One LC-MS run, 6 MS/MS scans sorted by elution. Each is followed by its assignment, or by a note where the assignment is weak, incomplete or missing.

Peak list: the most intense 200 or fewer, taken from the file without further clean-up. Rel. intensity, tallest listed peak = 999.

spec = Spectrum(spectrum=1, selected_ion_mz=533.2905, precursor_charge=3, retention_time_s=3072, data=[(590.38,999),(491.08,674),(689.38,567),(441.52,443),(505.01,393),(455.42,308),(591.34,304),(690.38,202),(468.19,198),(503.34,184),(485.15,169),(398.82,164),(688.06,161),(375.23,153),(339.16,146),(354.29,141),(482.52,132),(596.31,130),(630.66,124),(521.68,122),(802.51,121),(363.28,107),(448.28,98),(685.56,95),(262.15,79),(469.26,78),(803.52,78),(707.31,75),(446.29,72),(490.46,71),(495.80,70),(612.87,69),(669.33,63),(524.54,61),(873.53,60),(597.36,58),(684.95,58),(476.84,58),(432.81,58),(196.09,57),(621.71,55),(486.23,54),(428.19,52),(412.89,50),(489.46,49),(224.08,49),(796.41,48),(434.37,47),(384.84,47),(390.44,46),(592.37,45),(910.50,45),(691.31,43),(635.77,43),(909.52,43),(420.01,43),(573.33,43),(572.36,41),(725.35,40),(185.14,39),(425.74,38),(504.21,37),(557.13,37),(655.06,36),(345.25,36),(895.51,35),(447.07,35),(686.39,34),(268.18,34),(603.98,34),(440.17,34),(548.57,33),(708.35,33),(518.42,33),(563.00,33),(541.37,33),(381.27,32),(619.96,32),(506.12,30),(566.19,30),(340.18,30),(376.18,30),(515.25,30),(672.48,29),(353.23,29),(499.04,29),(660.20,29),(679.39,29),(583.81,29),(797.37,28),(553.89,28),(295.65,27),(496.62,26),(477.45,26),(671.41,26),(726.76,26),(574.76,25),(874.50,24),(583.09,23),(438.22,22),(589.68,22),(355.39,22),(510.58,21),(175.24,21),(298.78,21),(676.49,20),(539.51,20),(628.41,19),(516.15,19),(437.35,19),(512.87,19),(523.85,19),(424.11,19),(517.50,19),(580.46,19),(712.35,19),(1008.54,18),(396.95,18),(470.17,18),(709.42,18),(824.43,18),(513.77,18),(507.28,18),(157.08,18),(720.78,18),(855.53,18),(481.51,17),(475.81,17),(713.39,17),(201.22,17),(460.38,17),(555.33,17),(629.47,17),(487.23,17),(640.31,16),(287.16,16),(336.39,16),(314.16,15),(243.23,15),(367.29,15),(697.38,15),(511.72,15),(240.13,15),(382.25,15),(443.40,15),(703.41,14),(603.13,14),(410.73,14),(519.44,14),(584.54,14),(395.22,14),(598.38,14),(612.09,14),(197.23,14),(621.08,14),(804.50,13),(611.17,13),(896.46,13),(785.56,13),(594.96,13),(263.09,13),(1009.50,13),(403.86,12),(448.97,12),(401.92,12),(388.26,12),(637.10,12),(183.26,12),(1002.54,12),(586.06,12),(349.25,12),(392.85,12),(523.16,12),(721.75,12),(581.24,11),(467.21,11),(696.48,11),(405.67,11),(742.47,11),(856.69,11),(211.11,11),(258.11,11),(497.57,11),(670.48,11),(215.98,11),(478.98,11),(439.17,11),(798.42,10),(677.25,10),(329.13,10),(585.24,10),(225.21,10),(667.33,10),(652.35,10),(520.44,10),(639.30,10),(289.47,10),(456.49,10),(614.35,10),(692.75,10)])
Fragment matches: 262.15 y2, 339.16 b3-H2O, 354.29 b6-H2O^2, 363.28 b6^2, 375.23 y3, 376.18 y3 13C, 398.82 b7^2, 455.42 b8^2, 468.19 b4-H2O, 491.08 y13^3, 503.34 y4, 504.21 y4 13C, 505.01 b9^2, 572.36 y5-H2O, 590.38 y5, 591.34 y5 13C, 596.31 b5-H2O, 671.41 y6-H2O, 689.38 y6, 690.38 y6 13C, 707.31 b6-H2O, 725.35 b6, 796.41 b7, 797.37 b7 13C, 802.51 y7, 803.52 y7 13C, 873.53 y8, 874.50 y8 13C, 909.52 b8
ID: QLDEKE(-h2o)ALVSQLSR
Estimated confidence: moderate, 70%
Alternatives: QLDE(-h2o)KEALVSQLSR (very weak, 10%); QLD(-h2o)EKEALVSQLSR (very weak, 10%)
The site of the modification is ambiguous.

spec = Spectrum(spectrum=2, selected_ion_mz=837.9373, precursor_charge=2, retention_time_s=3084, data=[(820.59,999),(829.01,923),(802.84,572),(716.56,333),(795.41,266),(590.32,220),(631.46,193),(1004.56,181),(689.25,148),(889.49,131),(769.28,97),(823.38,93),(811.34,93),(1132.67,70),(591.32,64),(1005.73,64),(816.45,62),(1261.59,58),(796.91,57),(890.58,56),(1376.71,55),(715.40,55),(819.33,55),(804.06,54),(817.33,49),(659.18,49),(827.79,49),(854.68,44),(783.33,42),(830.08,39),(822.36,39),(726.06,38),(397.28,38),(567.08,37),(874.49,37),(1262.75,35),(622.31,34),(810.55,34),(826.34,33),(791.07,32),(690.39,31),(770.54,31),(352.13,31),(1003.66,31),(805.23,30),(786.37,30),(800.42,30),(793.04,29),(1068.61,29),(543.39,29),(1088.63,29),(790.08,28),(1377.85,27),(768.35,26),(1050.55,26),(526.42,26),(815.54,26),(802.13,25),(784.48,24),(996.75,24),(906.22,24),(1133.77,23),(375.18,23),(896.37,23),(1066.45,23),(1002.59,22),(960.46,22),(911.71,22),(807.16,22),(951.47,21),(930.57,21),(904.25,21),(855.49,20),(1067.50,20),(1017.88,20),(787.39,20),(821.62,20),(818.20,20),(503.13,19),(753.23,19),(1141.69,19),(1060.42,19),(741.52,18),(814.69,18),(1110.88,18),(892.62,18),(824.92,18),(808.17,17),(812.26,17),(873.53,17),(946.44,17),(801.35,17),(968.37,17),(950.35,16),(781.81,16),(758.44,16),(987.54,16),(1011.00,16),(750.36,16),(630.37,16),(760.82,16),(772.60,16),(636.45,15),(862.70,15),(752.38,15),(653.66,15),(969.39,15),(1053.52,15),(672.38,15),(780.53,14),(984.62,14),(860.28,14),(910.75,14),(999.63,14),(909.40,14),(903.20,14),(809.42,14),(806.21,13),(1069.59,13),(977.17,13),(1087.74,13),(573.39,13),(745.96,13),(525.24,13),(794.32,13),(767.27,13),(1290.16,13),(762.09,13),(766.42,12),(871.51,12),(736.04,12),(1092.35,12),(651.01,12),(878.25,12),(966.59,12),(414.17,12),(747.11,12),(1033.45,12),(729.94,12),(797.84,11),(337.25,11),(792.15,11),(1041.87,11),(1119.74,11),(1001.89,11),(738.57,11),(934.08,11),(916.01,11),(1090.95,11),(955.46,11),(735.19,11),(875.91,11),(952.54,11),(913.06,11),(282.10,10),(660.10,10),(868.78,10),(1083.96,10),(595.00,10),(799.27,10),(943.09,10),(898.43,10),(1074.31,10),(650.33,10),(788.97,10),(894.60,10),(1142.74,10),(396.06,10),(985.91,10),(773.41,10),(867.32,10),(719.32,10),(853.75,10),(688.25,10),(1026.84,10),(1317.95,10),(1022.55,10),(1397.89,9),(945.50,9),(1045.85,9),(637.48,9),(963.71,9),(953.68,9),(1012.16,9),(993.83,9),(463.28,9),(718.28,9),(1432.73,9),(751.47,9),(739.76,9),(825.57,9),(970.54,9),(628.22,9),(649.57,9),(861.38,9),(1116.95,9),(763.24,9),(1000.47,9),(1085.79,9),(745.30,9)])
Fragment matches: 375.18 y3, 397.28 b3-NH3, 590.32 y5, 591.32 y5 13C, 631.46 y11^2, 689.25 y6, 690.39 y6 13C, 768.35 b6-H2O, 769.28 b6-NH3, 786.37 b6, 787.39 b6 13C, 829.01 precursor-H2O^2, 889.49 y8, 890.58 y8 13C, 1004.56 y9, 1005.73 y9 13C, 1068.61 b9-NH3, 1069.59 b9-NH3 13C, 1132.67 y10, 1133.77 y10 13C, 1261.59 y11, 1262.75 y11 13C, 1376.71 y12, 1377.85 y12 13C
ID: (cam)-QLDEKDSLVSQLSR
Estimated confidence: weak, 60%
Alternatives: QLD(cam)EKDSLVSQLSR (very weak, 5%)
The site of the modification is ambiguous.

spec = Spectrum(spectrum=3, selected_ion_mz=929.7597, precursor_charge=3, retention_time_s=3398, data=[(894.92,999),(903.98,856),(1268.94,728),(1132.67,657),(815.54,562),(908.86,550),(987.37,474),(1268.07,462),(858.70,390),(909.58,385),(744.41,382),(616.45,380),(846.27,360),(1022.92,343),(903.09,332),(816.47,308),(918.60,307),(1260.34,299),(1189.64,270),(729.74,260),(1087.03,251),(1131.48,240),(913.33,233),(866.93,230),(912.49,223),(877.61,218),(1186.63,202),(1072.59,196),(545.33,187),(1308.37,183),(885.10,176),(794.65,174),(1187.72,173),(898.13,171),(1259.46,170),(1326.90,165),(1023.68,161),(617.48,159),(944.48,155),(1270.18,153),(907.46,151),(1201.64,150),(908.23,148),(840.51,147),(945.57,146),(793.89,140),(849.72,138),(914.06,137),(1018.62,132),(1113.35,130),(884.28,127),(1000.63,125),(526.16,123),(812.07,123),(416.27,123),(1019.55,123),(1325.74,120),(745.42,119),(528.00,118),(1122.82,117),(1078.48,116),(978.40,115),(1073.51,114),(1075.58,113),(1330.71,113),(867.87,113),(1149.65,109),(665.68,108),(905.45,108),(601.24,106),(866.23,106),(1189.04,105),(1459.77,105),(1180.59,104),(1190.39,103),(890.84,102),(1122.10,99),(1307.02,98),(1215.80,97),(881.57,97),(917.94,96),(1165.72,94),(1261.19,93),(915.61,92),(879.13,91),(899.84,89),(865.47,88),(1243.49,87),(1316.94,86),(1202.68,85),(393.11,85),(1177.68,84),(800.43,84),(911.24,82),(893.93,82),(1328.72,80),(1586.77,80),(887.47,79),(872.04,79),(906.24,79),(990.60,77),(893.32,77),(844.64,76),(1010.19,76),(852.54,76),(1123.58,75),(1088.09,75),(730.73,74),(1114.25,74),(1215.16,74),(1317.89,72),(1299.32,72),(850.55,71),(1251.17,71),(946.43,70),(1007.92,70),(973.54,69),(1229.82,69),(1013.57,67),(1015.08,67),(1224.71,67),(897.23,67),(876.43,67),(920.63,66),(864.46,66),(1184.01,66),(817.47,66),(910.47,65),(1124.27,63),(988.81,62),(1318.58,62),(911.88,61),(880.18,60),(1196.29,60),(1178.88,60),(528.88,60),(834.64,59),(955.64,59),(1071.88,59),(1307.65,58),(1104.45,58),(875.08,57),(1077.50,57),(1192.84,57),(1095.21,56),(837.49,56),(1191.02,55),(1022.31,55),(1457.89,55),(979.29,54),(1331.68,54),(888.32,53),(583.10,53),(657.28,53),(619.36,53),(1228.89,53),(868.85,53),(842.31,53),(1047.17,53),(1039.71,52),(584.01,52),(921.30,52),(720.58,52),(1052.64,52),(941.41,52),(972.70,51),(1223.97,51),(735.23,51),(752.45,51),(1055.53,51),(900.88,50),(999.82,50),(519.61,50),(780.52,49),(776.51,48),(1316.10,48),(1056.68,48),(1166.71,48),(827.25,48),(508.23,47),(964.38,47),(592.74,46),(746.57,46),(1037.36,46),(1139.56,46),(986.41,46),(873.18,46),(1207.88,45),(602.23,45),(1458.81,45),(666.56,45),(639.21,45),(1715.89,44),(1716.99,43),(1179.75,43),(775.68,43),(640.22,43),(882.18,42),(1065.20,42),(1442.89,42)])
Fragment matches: 416.27 y3, 545.33 y4, 616.45 y5, 617.48 y5 13C, 744.41 y6, 745.42 y6 13C, 884.28 y21^3, 1177.68 b19-H2O^2, 1186.63 b19^2, 1268.07 y20^2, 1307.02 b21^2, 1325.74 y21^2, 1328.72 y11, 1330.71 b10, 1331.68 b10 13C, 1459.77 b11
ID: HDC(cam)DLLREQYEEE(-h2o)QESKAELQR
Estimated confidence: weak, 45%
Alternatives: HDC(cam)DLLREQYEEEQES(-h2o)KAELQR (very weak, 15%); HDC(cam)DLLREQYEEEQE(-h2o)SKAELQR (very weak, 15%); HDC(cam)DLLREQYEE(-h2o)EQESKAELQR (very weak, 10%)
The site of the modification is ambiguous.

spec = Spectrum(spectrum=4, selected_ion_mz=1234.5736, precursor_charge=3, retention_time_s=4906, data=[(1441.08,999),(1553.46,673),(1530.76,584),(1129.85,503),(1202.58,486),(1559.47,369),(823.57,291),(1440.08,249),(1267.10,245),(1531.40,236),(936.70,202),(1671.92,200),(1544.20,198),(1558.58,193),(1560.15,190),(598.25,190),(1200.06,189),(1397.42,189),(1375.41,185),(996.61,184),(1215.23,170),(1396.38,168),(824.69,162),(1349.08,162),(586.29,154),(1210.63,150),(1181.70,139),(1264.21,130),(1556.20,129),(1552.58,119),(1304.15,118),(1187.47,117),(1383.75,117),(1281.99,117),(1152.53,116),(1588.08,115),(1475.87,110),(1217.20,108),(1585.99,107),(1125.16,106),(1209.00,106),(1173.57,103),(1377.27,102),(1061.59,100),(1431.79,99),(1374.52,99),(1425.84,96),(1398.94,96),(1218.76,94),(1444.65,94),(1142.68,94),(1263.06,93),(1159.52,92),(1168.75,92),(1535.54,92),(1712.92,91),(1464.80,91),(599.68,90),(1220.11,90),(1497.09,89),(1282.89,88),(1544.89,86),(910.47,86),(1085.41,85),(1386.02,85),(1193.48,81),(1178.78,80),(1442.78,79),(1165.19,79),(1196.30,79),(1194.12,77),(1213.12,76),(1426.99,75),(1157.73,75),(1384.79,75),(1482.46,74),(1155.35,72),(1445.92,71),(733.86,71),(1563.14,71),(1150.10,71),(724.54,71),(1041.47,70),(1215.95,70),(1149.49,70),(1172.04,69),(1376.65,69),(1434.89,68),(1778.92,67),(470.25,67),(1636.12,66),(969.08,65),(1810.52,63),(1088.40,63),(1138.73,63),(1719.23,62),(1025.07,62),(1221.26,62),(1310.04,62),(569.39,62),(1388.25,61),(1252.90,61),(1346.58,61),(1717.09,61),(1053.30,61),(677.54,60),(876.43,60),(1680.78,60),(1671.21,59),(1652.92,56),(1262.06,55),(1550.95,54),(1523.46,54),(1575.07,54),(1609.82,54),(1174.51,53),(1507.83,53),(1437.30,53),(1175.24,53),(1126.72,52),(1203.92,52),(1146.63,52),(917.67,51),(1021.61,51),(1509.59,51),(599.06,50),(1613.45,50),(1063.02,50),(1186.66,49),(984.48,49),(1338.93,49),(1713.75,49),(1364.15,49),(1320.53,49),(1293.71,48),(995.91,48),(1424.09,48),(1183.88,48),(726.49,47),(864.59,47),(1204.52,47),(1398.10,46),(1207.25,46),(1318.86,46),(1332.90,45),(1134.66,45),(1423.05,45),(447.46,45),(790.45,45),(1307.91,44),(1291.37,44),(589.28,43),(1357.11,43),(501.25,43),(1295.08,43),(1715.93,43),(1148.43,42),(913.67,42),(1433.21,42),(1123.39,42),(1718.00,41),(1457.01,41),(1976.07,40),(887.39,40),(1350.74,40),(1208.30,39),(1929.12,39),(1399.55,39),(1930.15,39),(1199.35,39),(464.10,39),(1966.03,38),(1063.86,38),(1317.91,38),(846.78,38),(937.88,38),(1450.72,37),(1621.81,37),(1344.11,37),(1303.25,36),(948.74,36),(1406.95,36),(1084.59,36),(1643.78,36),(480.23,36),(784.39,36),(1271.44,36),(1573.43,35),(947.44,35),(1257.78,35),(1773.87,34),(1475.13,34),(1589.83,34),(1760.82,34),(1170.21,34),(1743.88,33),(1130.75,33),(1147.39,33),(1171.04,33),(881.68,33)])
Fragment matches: 501.25 y4, 586.29 b7, 598.25 y5, 599.06 y5 13C, 726.49 y6, 823.57 y7, 824.69 y7 13C, 910.47 b11, 936.70 y8, 937.88 y8 13C, 1129.85 y21^2, 1159.52 b14-H2O, 1193.48 b27^2, 1263.06 y24^2, 1383.75 b30^2, 1440.08 b31^2, 1444.65 b17, 1652.92 y14
ID: TGDSGPAGPP(ox)GP(ox)PGPP(ox)GP(ox)PGPPSGGYDFSFLPQPPQEK
Estimated confidence: very weak, 20%
Alternatives: TGDSGPAGPP(ox)GP(ox)P(ox)GPPGP(ox)PGPPSGGYDFSFLPQPPQEK (very weak, 5%)
The site of the modification is ambiguous.

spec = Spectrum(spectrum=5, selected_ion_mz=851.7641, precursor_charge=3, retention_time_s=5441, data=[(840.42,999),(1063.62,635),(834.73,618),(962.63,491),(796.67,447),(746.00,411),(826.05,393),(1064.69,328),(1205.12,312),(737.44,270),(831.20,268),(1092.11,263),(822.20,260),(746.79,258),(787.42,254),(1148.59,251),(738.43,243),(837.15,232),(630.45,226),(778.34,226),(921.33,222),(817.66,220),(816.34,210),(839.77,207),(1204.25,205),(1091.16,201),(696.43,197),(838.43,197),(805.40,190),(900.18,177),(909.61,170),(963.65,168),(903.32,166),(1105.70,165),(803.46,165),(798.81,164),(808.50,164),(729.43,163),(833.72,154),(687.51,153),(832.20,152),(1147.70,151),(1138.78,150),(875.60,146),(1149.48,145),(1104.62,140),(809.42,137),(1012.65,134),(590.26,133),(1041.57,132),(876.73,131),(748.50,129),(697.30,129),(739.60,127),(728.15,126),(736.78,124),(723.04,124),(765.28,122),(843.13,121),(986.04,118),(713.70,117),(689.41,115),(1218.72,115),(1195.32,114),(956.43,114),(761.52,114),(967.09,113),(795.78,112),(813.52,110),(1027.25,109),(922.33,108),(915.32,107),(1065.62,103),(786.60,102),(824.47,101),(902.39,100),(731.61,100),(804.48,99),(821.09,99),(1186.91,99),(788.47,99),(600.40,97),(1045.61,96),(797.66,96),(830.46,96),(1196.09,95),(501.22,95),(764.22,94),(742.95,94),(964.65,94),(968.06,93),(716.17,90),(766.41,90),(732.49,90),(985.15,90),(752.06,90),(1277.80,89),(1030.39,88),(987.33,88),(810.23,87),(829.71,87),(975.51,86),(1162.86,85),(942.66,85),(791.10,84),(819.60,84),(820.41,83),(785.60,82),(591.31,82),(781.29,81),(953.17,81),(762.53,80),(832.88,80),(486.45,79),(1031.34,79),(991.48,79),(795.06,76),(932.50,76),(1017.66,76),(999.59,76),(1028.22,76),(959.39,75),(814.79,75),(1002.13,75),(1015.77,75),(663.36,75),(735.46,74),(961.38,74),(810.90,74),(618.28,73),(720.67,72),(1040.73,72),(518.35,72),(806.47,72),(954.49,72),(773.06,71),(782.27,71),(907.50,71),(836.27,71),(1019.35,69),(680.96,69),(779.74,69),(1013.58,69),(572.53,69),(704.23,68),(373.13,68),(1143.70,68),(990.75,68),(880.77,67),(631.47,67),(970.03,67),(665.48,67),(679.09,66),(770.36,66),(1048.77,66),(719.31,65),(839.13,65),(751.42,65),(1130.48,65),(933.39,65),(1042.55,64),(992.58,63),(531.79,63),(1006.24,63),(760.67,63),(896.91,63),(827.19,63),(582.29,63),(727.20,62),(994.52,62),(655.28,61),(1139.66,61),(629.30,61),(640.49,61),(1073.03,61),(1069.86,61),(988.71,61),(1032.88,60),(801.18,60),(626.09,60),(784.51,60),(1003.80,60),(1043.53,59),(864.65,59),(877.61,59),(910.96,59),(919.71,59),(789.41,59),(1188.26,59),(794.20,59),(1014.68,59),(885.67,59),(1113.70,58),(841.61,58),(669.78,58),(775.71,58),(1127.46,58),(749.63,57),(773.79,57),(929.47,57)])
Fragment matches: 630.45 y5, 631.47 y5 13C, 696.43 b11^2, 746.00 b12^2, 761.52 y6, 796.67 b13^2, 875.60 y7, 962.63 y8 or b16^2, 967.09 y16^2, 991.48 b8, 992.58 b8 13C, 1027.25 b17^2, 1063.62 y9, 1064.69 y9 13C, 1091.16 b18^2, 1104.62 b9, 1147.70 b19^2, 1148.59 y19^2, 1277.80 y11
ID: EKSEFKLELD(cam)DVTSNMEQIIK
Estimated confidence: very weak, 25%
Alternatives: EKSEFK(cam)LELDDVTSNMEQIIK (very weak, 20%); EKSEFKLELDD(cam)VTSNMEQIIK (very weak, 15%); EKSEFKLE(cam)LDDVTSNMEQIIK (very weak, 10%)
The site of the modification is ambiguous.

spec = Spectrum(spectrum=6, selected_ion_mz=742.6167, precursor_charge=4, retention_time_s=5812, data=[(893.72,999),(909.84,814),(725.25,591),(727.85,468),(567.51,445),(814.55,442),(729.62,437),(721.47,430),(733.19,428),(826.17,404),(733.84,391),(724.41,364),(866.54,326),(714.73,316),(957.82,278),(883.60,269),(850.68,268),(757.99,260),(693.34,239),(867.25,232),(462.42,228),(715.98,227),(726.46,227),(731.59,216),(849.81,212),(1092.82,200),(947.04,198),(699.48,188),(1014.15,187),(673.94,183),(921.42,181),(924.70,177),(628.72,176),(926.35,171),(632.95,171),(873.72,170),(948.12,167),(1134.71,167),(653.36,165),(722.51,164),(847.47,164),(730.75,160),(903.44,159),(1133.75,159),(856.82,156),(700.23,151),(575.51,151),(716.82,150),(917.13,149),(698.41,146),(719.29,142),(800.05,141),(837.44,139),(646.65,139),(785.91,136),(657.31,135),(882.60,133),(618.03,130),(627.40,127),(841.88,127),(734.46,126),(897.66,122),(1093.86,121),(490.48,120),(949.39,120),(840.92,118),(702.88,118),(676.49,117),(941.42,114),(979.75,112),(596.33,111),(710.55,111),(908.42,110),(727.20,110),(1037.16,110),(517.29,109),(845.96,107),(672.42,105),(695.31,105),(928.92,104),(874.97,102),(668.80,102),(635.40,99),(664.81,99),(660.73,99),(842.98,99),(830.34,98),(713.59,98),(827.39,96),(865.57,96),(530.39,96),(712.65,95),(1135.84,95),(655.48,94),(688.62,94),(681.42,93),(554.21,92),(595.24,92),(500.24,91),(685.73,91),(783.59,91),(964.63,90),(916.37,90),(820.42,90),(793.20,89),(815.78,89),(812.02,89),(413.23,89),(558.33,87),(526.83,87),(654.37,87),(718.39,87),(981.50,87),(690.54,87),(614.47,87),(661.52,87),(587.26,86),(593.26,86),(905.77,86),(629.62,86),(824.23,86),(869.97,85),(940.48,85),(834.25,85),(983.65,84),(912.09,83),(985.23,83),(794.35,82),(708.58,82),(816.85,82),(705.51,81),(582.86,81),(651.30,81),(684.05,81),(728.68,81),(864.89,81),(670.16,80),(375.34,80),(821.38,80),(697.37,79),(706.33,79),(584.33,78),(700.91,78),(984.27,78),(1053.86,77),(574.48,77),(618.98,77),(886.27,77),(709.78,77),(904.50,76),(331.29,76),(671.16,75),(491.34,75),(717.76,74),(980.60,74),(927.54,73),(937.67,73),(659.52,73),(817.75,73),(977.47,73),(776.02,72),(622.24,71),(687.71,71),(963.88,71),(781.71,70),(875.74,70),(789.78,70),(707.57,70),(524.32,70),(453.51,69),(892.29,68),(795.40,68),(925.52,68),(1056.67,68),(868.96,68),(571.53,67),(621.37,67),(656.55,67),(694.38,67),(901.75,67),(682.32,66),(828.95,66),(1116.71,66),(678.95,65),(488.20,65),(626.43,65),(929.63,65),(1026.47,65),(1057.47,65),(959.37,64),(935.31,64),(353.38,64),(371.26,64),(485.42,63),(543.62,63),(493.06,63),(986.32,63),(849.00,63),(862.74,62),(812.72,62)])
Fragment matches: 371.26 b3, 699.48 b6, 727.85 b13^2, 757.99 y13^2, 814.55 y14^2, 866.54 y23^3, 893.72 y16^2, 909.84 y24^3, 985.23 b17^2, 1014.15 y18^2
ID: QLEAEKLELQSALEEAE(cam)ASLEHEEGK
Estimated confidence: weak, 45%
Alternatives: QLEAEKLELQSALEE(cam)AEASLEHEEGK (very weak, 10%); QLEAEKLELQSALE(cam)EAEASLEHEEGK (very weak, 10%)
The site of the modification is ambiguous.

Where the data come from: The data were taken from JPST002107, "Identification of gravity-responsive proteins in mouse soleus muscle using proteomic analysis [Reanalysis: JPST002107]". The sample under study is from Mus musculus. Conditions of this sample: strain: C57BL/6J; material: soleus muscle; treatment: hindlimb unloading. Digestion protease: trypsin. Note that the instrument was LTQ Orbitrap Elite. Fragment m/z values are accurate only to about 0.5.